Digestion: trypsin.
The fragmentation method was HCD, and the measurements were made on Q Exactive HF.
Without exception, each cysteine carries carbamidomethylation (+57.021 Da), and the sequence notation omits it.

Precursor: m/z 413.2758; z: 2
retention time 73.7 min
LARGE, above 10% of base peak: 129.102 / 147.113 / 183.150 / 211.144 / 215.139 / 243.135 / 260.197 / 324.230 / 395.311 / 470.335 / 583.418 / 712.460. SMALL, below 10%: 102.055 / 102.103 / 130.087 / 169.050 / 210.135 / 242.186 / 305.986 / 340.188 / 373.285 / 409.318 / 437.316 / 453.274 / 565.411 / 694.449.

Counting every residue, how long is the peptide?
Length: 7 residues.

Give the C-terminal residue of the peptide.
Lysine (K)

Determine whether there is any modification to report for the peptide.
None to report.

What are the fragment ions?
102.06 [E immonium], 129.10 [y1-H2O], 130.09 [y1-NH3], 147.11 [y1], 183.15 [internal-LP-CO], 211.14 [internal-LP], 215.14 [a2], 242.19 [y2-H2O], 243.14 [b2], 260.20 [y2], 324.23 [internal-LPI], 340.19 [internal-ELP], 373.29 [y3], 437.32 [internal-LPII], 453.27 [b4], 470.34 [y4], 583.42 [y5], 694.45 [y6-H2O], 712.46 [y6]

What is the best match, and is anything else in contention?
* LELPIIK (prob. 99%)

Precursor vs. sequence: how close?
The computed m/z is 413.2758; the error is therefore -0.1 ppm.

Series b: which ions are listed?
b2 and b4.

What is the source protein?
DNA polymerase I (polA, Q18AY7), residues 549 to 555.